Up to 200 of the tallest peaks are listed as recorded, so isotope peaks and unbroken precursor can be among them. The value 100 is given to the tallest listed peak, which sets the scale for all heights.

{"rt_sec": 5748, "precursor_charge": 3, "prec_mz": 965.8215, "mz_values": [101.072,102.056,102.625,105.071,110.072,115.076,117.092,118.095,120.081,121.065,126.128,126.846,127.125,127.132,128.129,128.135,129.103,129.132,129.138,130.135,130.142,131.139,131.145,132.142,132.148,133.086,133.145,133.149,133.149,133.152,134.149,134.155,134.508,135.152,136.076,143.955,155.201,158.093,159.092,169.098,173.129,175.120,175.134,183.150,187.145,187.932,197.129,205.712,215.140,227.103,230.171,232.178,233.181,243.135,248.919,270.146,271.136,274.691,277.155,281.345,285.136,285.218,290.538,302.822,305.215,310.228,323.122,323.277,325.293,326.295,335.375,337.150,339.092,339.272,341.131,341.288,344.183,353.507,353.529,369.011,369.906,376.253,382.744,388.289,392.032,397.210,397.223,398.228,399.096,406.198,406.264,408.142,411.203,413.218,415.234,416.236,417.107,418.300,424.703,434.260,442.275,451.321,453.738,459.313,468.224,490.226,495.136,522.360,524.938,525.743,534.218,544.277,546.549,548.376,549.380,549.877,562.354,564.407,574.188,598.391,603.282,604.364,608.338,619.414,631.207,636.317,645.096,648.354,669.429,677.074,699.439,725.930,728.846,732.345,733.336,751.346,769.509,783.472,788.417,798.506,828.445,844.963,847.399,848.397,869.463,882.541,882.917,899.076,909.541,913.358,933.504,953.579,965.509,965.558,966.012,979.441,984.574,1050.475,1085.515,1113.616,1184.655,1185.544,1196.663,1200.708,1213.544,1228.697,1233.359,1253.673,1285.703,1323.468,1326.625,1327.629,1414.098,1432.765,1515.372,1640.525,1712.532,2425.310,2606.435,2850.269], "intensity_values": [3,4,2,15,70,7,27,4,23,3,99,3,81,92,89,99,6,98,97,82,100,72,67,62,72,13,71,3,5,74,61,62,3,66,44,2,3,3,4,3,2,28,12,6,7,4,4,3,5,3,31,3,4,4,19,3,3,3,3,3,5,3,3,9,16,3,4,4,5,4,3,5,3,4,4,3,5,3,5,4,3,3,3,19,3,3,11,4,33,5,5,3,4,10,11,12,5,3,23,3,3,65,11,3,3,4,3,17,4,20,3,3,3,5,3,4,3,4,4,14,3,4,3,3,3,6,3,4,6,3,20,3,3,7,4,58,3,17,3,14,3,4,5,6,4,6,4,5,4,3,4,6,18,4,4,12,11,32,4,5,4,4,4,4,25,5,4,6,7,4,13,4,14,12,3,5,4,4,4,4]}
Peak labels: 451.321 (y1 +K[TMTpro]); 598.391 (y2 +F); 699.439 (y3 +T); 798.506 (y4 +V); 984.574 (y6 +GE); 1113.616 (y7 +E); 1184.655 (y8 +A); 1285.703 (y9 +T); 1432.765 (y10 +F); 434.260 (b1 +[TMTpro]-E); 636.317 (b3 +SD); 751.346 (b4 +D); 848.397 (b5 +P); 979.441 (b6 +M); 1050.475 (b7 +A); 1213.544 (b8 +Y); 1326.625 (b9 +I); 732.345 (b10^2 +H); 909.541 (y5-H2O); 733.336 (b4-H2O); 847.399 (b12-H2O^2); 882.917 (b13-H2O^2); 406.264 (a1); 1185.544 (a8); 277.155 (int. YI); 285.136 (int. HF); 102.056 (imm(E)); 110.072 (imm(H)); 120.081 (imm(F)); 136.076 (imm(Y)); 305.215 (intact tag); 126.128 (reporter); 127.125 (reporter); 127.132 (reporter); 128.129 (reporter); 128.135 (reporter); 129.132 (reporter); 129.138 (reporter); 130.135 (reporter); 130.142 (reporter); 131.139 (reporter); 131.145 (reporter); 132.142 (reporter); 132.148 (reporter); 133.145 (reporter); 133.149 (reporter); 133.149 (reporter); 133.152 (reporter); 134.149 (reporter); 134.155 (reporter); 135.152 (reporter); 1327.629 (b9+i)
Likeliest peptide: [TMTpro]-ESDDPMAYIHFTAEGEVTFK[TMTpro] (very high, 99%)
PTMs: a TMTpro tag on the N-terminus and a TMTpro tag on K20
Theoretical neutral mass: 2894.4294 Da
Mass error: +4.6 ppm
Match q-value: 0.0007
Protein: Endoplasmin (Hsp90b1, P08113)
Measured neutral mass: 2894.443 Da
Order taken from the database: S2-D3, G15-E16

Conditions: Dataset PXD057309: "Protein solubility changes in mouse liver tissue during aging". The sample derives from Mus musculus. Sample details: run type: fraction series; material: liver; fraction: 40. The peptides come from proteins digested with trypsin. The instrument was Orbitrap Exploris 480, and the fragmentation method was HCD.